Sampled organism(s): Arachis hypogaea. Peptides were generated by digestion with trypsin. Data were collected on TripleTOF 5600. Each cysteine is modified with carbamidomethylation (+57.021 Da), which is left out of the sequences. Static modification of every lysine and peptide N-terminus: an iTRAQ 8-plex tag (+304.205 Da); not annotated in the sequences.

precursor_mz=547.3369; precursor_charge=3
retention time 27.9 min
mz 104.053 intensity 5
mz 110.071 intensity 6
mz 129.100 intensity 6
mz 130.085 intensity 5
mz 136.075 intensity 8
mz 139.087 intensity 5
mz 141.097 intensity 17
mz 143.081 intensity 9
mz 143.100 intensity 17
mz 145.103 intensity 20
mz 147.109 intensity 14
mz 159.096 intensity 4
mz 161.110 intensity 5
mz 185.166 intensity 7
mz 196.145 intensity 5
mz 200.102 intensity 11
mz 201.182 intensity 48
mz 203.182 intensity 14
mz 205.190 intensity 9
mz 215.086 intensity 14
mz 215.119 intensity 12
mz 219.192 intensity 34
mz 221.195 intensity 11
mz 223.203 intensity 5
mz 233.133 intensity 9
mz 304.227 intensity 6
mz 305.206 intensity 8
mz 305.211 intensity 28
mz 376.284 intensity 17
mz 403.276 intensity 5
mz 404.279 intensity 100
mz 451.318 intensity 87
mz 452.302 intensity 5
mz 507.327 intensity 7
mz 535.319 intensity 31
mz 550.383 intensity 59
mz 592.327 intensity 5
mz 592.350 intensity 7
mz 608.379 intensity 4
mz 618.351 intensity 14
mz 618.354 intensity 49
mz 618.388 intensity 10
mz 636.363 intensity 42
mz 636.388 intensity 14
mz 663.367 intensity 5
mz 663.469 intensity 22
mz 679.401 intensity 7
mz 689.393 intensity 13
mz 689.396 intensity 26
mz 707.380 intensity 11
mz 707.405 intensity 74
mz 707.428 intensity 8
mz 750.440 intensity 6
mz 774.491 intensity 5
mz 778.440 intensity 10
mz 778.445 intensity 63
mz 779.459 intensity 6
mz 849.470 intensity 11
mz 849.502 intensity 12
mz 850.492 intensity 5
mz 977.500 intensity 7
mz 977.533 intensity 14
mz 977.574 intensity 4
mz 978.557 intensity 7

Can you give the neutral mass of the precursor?
A neutral mass of 1638.989 Da follows from (m/z − 1.00728) × 3.

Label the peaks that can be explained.
451.32 (y1), 550.38 (y2), 663.47 (y3), 404.28 (b1), 535.32 (b2), 636.36 (b3), 707.41 (b4), 778.45 (b5), 849.47 (b6), 977.53 (b7), 774.49 (y4-NH3), 618.35 (b3-H2O), 689.40 (b4-H2O), 376.28 (a1), 507.33 (a2), 608.38 (a3), 750.44 (a5), 143.08 (AA internal), 200.10 (AQ internal), 104.05 (imm M), 305.21 (intact tag)

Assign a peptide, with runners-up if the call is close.
VMTAAAQLVK
Est. probability: 99%

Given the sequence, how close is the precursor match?
Calculated m/z 547.3390 implies an error of -3.9 ppm.